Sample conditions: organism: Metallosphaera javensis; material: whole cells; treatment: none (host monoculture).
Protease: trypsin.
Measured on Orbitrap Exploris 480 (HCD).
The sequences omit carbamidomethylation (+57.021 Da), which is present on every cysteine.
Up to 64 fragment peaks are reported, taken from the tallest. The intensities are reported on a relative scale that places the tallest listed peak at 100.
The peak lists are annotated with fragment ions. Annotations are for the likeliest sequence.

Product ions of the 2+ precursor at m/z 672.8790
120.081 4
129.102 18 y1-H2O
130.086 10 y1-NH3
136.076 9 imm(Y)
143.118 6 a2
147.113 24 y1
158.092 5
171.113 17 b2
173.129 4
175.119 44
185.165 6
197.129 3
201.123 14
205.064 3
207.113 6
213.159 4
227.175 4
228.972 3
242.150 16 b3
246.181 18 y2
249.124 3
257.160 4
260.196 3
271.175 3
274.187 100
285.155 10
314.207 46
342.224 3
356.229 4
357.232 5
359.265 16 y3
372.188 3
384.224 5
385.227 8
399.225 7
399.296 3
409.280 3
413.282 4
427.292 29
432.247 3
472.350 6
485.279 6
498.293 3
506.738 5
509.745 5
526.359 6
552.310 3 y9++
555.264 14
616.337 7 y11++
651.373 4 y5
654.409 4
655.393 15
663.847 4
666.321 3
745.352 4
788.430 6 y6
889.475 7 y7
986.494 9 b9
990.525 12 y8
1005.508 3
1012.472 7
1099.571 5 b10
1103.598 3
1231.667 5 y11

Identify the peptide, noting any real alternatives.
IGALTTHYEIVK
Confidence: 99%
Other contenders: nothing close

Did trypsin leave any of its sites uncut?
There are none.

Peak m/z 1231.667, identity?
The signal at m/z 1231.667 is annotated y11: the last 11 residues (GALTTHYEIVK), charge 1+.

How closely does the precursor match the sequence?
Computed m/z 672.8797, giving -1.1 ppm error.